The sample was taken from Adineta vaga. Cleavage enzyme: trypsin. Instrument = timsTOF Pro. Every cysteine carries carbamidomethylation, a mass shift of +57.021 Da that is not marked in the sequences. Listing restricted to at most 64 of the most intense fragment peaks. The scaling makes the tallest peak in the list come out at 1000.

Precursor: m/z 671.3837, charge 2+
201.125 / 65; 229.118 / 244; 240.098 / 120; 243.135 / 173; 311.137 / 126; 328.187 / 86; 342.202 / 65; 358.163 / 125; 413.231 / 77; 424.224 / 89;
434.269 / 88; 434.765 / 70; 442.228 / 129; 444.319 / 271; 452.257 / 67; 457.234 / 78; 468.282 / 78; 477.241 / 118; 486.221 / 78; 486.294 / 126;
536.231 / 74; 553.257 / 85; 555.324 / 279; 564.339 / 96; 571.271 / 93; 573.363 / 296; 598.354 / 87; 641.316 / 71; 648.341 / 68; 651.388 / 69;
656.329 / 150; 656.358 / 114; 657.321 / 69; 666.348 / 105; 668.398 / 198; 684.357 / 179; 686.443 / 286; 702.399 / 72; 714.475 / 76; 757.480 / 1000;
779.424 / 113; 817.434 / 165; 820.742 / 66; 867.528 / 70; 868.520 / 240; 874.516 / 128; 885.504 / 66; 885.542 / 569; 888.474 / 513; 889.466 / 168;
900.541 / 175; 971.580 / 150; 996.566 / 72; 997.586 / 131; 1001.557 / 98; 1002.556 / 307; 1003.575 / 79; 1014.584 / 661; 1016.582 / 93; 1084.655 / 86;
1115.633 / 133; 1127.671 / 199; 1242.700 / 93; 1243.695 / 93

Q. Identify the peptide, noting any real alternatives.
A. VDIEQAIELIAK, high

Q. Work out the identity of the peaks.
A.
757.48 → y7
1014.58 → y9
885.54 → y8
573.36 → y5
686.44 → y6
444.32 → y4
229.12 → internal DI
868.52 → y8-NH3
1127.67 → y10
243.14 → internal IE
656.33 → b6
442.23 → internal IEQA
358.16 → internal DIE
564.34 → y10++
1242.70 → y11
1243.70 → y11 M+1
434.27 → y8-H2O++
328.19 → b3
457.23 → b4
486.22 → internal DIEQ
996.57 → y9-H2O
867.53 → y8-H2O
434.77 → y8-NH3++
201.13 → y2-NH3

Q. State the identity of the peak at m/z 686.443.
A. That peak, m/z 686.443, is y6: the last 6 residues (IELIAK), charge 1+.